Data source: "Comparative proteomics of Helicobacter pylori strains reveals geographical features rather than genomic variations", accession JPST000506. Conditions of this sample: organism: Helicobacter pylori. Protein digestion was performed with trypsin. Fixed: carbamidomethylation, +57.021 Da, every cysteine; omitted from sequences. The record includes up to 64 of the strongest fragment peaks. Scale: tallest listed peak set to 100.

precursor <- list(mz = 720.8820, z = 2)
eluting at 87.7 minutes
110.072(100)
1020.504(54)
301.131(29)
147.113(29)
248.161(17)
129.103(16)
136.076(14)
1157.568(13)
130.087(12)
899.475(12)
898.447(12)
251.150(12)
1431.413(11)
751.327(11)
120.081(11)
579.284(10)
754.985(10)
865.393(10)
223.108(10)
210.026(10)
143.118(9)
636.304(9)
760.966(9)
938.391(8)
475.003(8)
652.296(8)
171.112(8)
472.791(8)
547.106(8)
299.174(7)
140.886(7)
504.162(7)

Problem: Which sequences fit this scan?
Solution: AVIHGVIDEMQTK [99%]

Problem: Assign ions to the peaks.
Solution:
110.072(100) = imm H
1020.504(54) = y9
301.131(29) = n/a
147.113(29) = y1
248.161(17) = y2
129.103(16) = y1-H2O
136.076(14) = n/a
1157.568(13) = y10
130.087(12) = y1-NH3
899.475(12) = n/a
898.447(12) = n/a
251.150(12) = int. IH
1431.413(11) = n/a
751.327(11) = y6
120.081(11) = n/a
579.284(10) = y10++
754.985(10) = n/a
865.393(10) = n/a
223.108(10) = n/a
210.026(10) = n/a
143.118(9) = a2
636.304(9) = y5
760.966(9) = n/a
938.391(8) = n/a
475.003(8) = n/a
652.296(8) = n/a
171.112(8) = b2
472.791(8) = n/a
547.106(8) = n/a
299.174(7) = n/a
140.886(7) = n/a
504.162(7) = n/a

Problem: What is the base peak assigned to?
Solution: That peak, m/z 110.072, is imm H: the immonium ion of histidine.

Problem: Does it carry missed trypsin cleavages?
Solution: There are none.

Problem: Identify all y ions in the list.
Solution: y1, y2, y5, y6, y9 and y10.